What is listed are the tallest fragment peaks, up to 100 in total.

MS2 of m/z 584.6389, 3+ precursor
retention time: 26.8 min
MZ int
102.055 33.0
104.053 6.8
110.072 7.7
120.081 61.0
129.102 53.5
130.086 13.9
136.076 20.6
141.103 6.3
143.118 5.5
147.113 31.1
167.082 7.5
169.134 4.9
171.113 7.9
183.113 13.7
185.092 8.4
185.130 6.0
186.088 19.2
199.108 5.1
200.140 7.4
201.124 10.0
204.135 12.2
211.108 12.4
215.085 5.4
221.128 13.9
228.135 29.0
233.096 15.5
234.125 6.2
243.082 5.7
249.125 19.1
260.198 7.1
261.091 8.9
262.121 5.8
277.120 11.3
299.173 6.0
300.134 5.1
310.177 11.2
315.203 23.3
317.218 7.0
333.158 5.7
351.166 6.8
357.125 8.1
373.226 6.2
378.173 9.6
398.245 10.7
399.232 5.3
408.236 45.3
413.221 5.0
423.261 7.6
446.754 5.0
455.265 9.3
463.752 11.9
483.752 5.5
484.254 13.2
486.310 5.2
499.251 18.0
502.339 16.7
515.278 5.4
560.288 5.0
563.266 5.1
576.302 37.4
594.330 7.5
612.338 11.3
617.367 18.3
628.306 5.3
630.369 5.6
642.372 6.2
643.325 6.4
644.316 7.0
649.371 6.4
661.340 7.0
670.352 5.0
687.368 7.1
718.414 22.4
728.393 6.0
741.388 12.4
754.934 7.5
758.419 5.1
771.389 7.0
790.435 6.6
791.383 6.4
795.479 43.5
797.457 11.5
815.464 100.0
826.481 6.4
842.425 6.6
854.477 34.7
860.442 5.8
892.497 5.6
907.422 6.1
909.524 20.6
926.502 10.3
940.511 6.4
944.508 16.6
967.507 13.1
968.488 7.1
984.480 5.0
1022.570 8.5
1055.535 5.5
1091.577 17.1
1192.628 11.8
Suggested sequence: LNANFTFEPTDGKIGK - 99%
Molecular formula: C79H122N20O25 | Monoisotopic mass: 1750.8890 Da | Mass error: +3.3 ppm | Explained intensity: 49% | From protein: Probable thymidylate kinase (tmk, Q6LYF7) | Residues: 26-41 | Species: Methanococcus maripaludis | Precursor neutral mass: 1750.895 Da | Residues the ladder does not order: L1-N2, G12-K13
Annotation:
* 147.113 = y1
* 204.135 = y2
* 317.218 = y3
* 502.339 = y5
* 617.367 = y6
* 718.414 = y7
* 815.464 = y8
* 408.236 = y8 2+
* 944.508 = y9
* 1091.577 = y10
* 1192.628 = y11
* 670.352 = y12 2+
* 228.135 = b2
* 299.173 = b3
* 413.221 = b4
* 560.288 = b5
* 661.340 = b6
* 129.102 = y1-H2O
* 130.086 = y1-NH3
* 797.457 = y8-H2O
* 399.232 = y8-H2O 2+
* 926.502 = y9-H2O
* 463.752 = y9-H2O 2+
* 211.108 = b2-NH3
* 643.325 = b6-H2O
* 644.316 = b6-NH3
* 791.383 = b7-NH3
* 200.140 = a2
* 300.134 = int(NAN)
* 333.158 = int(ANF)
* 499.251 = int(PTDGK)
* 612.338 = int(PTDGKI)
* 102.055 = imm(E)
* 120.081 = imm(F)

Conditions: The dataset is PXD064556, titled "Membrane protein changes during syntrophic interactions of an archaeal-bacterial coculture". Species in the dataset: Nitratidesulfovibrio vulgaris str. Hildenborough and Methanococcus maripaludis S2. Experimental condition: treatment: monoculture; material: whole cells; medium: CCMA medium, anaerobic, 37 °C; time: stationary phase. The digestion used trypsin. Mass spectrometer Orbitrap Exploris 480, fragmentation HCD.